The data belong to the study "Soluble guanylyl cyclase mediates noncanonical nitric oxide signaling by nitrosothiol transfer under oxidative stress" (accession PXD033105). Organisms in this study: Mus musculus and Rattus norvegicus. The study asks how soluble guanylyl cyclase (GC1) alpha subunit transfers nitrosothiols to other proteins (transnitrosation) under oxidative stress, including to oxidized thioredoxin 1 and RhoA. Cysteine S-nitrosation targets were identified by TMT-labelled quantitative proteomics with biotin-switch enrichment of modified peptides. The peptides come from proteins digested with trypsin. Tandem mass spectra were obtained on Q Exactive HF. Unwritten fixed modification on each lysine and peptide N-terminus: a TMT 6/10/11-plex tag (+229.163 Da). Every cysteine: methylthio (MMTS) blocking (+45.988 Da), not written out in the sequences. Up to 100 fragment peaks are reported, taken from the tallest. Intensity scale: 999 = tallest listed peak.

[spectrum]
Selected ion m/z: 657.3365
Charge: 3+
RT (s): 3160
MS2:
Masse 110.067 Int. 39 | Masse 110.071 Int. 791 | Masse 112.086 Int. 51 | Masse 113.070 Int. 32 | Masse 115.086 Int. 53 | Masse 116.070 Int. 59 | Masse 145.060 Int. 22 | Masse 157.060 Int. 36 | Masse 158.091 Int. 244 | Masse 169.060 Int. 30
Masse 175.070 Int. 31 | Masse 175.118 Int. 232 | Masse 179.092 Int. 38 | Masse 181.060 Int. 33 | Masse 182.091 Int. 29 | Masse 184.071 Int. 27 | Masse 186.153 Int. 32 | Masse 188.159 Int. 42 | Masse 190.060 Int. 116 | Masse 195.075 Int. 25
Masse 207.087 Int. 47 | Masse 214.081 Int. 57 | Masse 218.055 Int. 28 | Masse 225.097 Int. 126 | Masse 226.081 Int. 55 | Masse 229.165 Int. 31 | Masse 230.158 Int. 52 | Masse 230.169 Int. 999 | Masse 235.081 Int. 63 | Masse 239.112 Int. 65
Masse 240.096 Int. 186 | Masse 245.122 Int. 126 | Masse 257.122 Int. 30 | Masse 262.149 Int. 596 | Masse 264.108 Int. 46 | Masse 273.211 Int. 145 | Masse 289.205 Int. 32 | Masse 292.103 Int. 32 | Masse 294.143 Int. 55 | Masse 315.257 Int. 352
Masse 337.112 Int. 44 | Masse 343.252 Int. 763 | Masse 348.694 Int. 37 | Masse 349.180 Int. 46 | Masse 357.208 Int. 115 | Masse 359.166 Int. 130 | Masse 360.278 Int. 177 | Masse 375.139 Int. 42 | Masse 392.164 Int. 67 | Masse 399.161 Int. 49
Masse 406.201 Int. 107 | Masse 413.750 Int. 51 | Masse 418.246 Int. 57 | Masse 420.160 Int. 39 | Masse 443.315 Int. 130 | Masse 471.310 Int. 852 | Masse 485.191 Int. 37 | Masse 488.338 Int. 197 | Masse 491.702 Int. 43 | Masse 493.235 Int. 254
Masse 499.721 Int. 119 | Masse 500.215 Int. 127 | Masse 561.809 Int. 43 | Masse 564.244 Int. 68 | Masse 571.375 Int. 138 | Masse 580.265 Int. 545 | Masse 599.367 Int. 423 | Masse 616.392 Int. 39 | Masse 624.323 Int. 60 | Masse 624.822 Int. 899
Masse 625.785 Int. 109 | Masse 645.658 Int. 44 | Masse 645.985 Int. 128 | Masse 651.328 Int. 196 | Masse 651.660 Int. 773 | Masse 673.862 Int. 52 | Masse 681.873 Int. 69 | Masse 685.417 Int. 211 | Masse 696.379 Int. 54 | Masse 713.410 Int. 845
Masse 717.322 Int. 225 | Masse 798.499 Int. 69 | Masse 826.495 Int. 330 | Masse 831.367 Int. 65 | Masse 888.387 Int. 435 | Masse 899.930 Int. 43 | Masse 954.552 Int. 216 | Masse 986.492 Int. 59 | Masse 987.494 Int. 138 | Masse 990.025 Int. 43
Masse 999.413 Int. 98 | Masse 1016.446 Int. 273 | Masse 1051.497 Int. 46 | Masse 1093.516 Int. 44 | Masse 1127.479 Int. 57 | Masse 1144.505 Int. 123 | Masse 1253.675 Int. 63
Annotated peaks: y1 +R (175.12), y2 +S (262.15), y3 +S (349.18), y4 +G (406.20), y5 +S (493.24), y6 +S (580.27), y7 +H (717.32), y7^2+ (359.17), y8 +N (831.37), y9 +G (888.39), y10 +Q (1016.45), y11 +Q (1144.51), b1 +L (343.25), b2 +Q (471.31), b3 +Q (599.37), b4 +N (713.41), b5 +L (826.50), b6 +Q (954.55), b9 +QGN (1253.68), y1-17 (158.09), y2-17 (245.12), y10-17 (999.41), y10-18^2+ (499.72), y10-17^2+ (500.22), y11-17 (1127.48), y11-17^2+ (564.24), b4-17 (696.38), a1 (315.26), a2 (443.32), a3 (571.38), a4 (685.42), a5 (798.50), prec-18^3+ (651.33), prec-17^3+ (651.66), internal SG (145.06), internal SS-18 (157.06), internal SS (175.07), internal HS-18 (207.09), internal HS (225.10), internal QQ (257.12), imm H (110.07), imm R-17 (112.09), tag ion (230.17)
Putative peptide: LQQNLQQGNHSSGSSR (confidence 0.99)
Elemental formula: C76[13C]4H133N28[15N]O29
Precursor mass error: -2.6 ppm
Neutral mass: 1968.988 Da
Stretches of unproven order: none